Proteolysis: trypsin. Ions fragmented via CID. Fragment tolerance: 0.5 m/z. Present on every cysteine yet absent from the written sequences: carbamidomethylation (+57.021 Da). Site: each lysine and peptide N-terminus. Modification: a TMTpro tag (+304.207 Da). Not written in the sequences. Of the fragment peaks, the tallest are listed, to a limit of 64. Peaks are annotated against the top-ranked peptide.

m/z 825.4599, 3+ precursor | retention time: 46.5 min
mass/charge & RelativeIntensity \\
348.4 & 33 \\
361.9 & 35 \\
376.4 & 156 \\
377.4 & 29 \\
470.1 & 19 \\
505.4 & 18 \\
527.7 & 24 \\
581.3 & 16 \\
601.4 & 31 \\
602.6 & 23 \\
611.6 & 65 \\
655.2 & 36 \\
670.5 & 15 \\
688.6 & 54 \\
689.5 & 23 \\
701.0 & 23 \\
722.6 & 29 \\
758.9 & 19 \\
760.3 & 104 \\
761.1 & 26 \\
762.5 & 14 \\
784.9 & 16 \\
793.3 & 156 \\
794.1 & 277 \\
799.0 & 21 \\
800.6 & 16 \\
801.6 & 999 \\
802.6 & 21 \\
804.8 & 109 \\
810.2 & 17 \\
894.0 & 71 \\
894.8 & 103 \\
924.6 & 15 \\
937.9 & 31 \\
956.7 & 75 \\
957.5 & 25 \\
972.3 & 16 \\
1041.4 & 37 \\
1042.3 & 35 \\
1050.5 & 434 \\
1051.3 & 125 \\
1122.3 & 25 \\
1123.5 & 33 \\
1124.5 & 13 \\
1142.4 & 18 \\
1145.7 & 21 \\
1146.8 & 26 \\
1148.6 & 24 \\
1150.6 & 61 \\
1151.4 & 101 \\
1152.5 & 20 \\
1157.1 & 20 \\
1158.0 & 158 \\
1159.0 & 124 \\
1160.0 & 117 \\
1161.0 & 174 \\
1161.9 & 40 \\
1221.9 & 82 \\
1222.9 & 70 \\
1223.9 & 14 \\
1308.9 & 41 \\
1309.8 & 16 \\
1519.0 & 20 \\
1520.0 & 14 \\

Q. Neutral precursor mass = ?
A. 2473.358 Da, where the mass equals 3 times (m/z − 1.00728).

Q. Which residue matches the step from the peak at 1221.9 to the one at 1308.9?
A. The observed gap, 87.0, agrees with the residue mass of serine (S), 87.0.

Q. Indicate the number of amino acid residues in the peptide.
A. Residue count: 19.

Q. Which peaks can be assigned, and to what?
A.
348.4: a1
361.9: y3^2+
376.4: b1
377.4: b1 isotope
601.4: b4
611.6: y8^2+
655.2: y9^2+
688.6: b5
689.5: b5 isotope
722.6: y3
760.3: y11^2+
894.0: y14^2+
937.9: y15^2+
956.7: b8
957.5: b8 isotope
1041.4: y18-H2O^2+
1050.5: y18^2+
1221.9: y8
1222.9: y8 isotope
1308.9: y9
1309.8: y9 isotope
1519.0: y11
1520.0: y11 isotope

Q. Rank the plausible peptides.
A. APGASPGNPLSPSLSDKDR (very strong)

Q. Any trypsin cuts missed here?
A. 1, after K17.

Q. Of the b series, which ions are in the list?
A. b1, b4, b5 and b8.

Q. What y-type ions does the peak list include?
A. y3, y8, y9, y11, y14, y15 and y18.

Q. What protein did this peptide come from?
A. Retinoic acid-induced protein 1 (RAI1, Q7Z5J4), residues 1348 to 1366.